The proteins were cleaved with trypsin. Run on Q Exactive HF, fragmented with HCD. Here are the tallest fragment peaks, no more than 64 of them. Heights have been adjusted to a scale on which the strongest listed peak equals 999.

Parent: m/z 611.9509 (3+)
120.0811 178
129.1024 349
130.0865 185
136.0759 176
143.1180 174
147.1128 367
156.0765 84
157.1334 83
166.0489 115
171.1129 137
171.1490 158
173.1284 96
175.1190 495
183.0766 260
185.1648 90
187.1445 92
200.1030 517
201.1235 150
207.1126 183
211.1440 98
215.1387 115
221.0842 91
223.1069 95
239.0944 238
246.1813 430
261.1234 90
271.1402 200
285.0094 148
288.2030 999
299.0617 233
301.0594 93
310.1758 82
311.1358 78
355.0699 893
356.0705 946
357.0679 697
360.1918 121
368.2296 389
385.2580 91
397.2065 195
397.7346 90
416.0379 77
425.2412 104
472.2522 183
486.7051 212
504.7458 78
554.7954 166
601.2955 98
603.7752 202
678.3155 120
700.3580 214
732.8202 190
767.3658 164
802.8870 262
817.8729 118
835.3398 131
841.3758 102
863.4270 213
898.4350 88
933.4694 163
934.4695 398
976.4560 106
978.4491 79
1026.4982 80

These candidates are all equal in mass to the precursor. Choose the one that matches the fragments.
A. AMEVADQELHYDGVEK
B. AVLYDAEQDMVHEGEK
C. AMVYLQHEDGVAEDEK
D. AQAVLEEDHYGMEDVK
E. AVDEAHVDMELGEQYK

Answer: D, AQAVLEEDHYGMEDVK.

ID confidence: 99%
Marked peaks: y1-H2O 129.1024, y1-NH3 130.0865, Y immonium 136.0759, y1 147.1128, b2-NH3 183.0766, b2 200.1030, y2 246.1813, b3 271.1402, y6 678.3155, y12++ 732.8202, y14++ 817.8729, y7 841.3758